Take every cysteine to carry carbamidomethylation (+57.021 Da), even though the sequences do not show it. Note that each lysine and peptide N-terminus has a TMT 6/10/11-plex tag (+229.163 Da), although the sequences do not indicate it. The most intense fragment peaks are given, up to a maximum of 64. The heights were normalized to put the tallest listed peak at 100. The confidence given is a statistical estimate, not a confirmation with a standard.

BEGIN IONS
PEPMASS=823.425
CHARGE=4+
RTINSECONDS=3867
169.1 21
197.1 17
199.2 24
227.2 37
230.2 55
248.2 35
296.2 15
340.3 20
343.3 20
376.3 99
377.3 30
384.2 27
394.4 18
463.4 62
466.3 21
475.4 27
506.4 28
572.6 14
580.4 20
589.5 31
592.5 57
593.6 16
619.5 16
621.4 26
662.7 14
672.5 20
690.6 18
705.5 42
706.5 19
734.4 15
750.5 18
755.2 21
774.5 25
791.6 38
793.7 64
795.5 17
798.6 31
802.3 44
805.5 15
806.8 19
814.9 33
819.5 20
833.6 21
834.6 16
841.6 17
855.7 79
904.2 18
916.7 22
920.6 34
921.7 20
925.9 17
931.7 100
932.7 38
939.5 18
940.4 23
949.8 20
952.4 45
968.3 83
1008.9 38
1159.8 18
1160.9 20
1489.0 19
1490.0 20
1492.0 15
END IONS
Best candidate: S[+27.9949]EEETSPLVTHQNPAGPVASAPELESK
Estimated confidence: 35%
Not ruled out: SEEETS[+27.9949]PLVTHQNPAGPVASAPELESK (prob. 35%); SEEET[+27.9949]SPLVTHQNPAGPVASAPELESK (prob. 15%); something unlisted (prob. 15%)
The doubt is over which residue is modified.
From protein: Neutral amino acid transporter A (SLC1A4, P43007)
Residues: 502-528
Taxon: Homo sapiens
Precursor neutral mass: 3289.671 Da
Marked peaks, taking the likeliest candidate:
y1 376.3
y1 13C 377.3
y2 463.4
y3 592.5
y3 13C 593.6
y4 705.5
y4 13C 706.5
y14^2 791.6
b12^2 798.6
b5 833.6
y5 834.6
b13^2 855.7
b14^2 904.2
b6 920.6
b6 13C 921.7
y6 931.7
y6 13C 932.7
b15^2 939.5
b16^2 968.3

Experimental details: Source organism: Homo sapiens. The protease here was trypsin. Spectra were acquired by HCD fragmentation; the instrument was Orbitrap Fusion. The fragment scans are low resolution (about ±0.5 m/z).